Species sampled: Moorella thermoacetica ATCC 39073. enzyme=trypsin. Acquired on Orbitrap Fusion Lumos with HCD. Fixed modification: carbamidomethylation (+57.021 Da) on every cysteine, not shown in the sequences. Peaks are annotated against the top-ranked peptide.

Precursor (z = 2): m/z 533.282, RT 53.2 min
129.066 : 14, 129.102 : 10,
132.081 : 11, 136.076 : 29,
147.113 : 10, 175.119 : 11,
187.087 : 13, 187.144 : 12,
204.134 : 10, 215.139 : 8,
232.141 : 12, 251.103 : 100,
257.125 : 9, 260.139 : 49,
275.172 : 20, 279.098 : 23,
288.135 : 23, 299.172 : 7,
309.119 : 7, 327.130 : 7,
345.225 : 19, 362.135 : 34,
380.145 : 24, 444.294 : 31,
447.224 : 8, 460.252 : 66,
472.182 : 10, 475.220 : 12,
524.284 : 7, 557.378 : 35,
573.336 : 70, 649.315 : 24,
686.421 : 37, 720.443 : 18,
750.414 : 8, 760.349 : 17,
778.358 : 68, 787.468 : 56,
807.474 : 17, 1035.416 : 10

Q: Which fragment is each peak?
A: y1 at 147.113, y2 at 204.134, y3 at 275.172, y5 at 460.252, y6 at 573.336, y7 at 686.421, y8 at 787.468, b2 at 279.098, b3 at 380.145, y1-H2O at 129.102, b3-H2O at 362.135, b4-H2O at 475.220, a2 at 251.103, internal AG at 129.066, internal TL-CO at 187.144, internal TL at 215.139, internal GQA at 257.125, internal LGQ at 299.172, imm Y at 136.076

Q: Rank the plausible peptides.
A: DYTLLGQAGK
Estimated confidence: 99%

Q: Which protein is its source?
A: Copper amine oxidase-like protein (Moth_2083, Q2RGR3), residues 696 to 705 (shared; other genes: 2).